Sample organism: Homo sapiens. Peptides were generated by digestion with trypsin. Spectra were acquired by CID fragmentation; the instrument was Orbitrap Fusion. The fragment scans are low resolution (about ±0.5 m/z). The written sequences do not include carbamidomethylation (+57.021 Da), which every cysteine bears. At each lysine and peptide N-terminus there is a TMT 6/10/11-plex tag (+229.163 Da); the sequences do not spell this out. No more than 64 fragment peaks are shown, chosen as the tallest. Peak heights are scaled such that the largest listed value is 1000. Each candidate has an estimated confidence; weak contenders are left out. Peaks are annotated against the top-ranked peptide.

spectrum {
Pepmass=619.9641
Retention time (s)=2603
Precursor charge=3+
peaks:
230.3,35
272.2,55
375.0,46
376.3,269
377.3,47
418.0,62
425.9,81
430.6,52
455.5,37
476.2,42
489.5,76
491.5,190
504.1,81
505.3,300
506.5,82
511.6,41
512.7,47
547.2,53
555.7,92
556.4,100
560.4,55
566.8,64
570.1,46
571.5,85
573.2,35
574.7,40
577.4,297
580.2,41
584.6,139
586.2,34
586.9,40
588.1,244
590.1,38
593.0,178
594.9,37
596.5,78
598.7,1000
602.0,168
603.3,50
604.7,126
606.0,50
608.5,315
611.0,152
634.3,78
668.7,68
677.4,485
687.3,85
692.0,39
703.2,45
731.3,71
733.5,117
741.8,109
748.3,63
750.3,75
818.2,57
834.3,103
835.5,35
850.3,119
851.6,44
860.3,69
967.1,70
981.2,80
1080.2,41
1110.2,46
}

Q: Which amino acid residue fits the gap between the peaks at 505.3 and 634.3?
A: The distance between the peaks is 129.0, which fits the residue mass of glutamate (E), 129.0.

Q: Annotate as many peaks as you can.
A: 376.3 y1 +K | 505.3 y2 +E | 634.3 y3 +E | 748.3 y4 +N | 512.7 y6^2 +M[+15.9949]E | 586.2 y7^2 +F | 692.0 y9^2 +PN | 476.2 b2 +MD | 573.2 b3 +P | 687.3 b4 +N | 834.3 b5 +F | 491.5 b6^2 +M[+15.9949] | 555.7 b7^2 +E | 677.4 b9^2 +NE | 741.8 b10^2 +E | 577.4 y7-18^2 | 377.3 y1 iso1

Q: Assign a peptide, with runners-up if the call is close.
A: {"MDPNFM[+15.9949]ENEEK": 0.99}